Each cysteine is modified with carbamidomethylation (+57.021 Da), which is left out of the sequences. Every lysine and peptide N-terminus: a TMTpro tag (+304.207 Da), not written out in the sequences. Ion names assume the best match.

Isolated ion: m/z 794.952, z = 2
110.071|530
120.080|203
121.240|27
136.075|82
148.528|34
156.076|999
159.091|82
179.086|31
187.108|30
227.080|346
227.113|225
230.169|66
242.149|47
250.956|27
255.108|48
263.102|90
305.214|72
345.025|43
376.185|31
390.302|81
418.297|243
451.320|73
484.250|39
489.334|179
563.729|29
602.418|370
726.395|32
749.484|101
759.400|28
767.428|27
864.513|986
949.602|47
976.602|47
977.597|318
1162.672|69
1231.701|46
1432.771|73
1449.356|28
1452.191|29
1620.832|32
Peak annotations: {"156.076": "y1", "227.113": "y2", "484.250": "y5", "418.297": "b1", "489.334": "b2", "602.418": "b3", "749.484": "b4", "864.513": "b5", "977.597": "b6", "1162.672": "b8", "1231.701": "b9-18", "390.302": "a1", "949.602": "a6", "242.149": "IQ internal", "263.102": "FD internal", "376.185": "LFD internal", "110.071": "imm. H", "120.080": "imm. F", "305.214": "tag ion"}
Match: LALFDIQGSLAH (secure, 99%)
Molecular formula: C67[13C]7H118N16[15N]2O20 | Theoretical neutral mass: 1587.8945 Da | Intensity explained: 79% | Bond coverage: 10 of 11 | Precursor neutral mass: 1587.889 Da | Specificity: one end was not made by the enzyme | Residues whose order the peaks leave open: S9-L10

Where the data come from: Enzymatic digestion was performed using trypsin. Mass spectrometer: Orbitrap Exploris 480. Fragment peaks have been charge-reduced to 1+ wherever their charge could be determined.